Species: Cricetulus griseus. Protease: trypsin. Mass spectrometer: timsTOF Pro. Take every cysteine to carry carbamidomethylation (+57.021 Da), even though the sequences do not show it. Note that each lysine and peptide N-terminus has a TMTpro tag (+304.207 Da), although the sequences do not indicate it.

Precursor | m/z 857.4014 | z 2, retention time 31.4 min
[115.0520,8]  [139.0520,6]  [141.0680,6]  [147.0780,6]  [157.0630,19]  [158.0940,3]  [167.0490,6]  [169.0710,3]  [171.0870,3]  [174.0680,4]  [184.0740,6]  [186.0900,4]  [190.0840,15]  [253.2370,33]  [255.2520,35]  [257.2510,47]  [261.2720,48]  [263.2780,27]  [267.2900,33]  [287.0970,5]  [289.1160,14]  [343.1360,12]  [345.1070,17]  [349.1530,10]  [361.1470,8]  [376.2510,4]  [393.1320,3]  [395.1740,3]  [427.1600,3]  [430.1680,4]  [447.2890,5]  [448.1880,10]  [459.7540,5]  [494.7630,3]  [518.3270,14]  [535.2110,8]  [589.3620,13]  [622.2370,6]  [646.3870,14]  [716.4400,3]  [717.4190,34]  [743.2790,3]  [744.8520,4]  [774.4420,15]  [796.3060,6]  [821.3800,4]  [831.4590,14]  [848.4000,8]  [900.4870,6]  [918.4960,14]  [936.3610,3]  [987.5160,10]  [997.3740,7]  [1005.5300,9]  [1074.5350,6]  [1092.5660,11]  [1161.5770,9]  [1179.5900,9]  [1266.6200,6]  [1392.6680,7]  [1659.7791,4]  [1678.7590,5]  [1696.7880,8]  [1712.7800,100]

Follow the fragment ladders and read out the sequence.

Converting the precursor at m/z 857.4014 (2+) to neutral mass gives 1712.788 Da.

y ladder (C-terminus first), start = water + proton (19.018):
y2 190.0840: +171.0662 = perhaps G + N (order unknown)
y? 361.1470: +171.0630 = perhaps G + N (order unknown)
y? 535.2110: +174.0640 = perhaps S + S
y? 622.2370: +87.0260 = S
y? 796.3060: +174.0690 = perhaps S + S
y? 997.3740: +201.0680 = perhaps N + S (order unknown)
From the end of the y ladder to the whole peptide (MH+): 716.42 = a gap, not read here

From the N-terminus, the b series, with one proton (1.007) as its origin:
b1 376.2510: +375.2437 = A with the terminal +304.21
b2 447.2890: +71.0380 = A
b3 518.3270: +71.0380 = A
b4 589.3620: +71.0350 = A
b5 646.3870: +57.0250 = G
b6 717.4190: +71.0320 = A
b7 774.4420: +57.0230 = G
b8 831.4590: +57.0170 = G
b9 918.4960: +87.0370 = S
b10 1005.5300: +87.0340 = S
b11 1092.5660: +87.0360 = S
b12 1179.5900: +87.0240 = S
b13 1266.6200: +87.0300 = S

Across the two ladders, b 1266.6200 to the complement of y 361.1470: 87.04 = S

Combined: AAAAGAGGSSSSSS[gap 171.0630][gap 171.0662]. These steps give only the mass of each gap.

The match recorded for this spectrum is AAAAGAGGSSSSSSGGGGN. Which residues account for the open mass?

171.0630 = GGG (calculated 171.064)
171.0662 = GN (calculated 171.064)
Its calculated mass is 1712.789 Da, and the precursor gives 1712.788.

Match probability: 0.99
Identified fragments:
717.4190	b(6)
190.0840	y(2)
774.4420	b(7)
646.3870	b(5)
518.3270	b(3)
918.4960	b(9)
831.4590	b(8)
289.1160	int. GGSS
589.3620	b(4)
1092.5660	b(11)
987.5160	b(10)-18
1179.5900	b(12)
1161.5770	b(12)-18
1005.5300	b(10)
361.1470	y(5)
848.4000	precursor-18(2+)
535.2110	y(7)
1392.6680	b(15)-18
997.3740	y(13)
1266.6200	b(13)
1074.5350	b(11)-18
900.4870	b(9)-18
622.2370	y(8)
796.3060	y(10)
447.2890	b(2)
287.0970	y(4)-17
376.2510	b(1)
430.1680	y(6)-18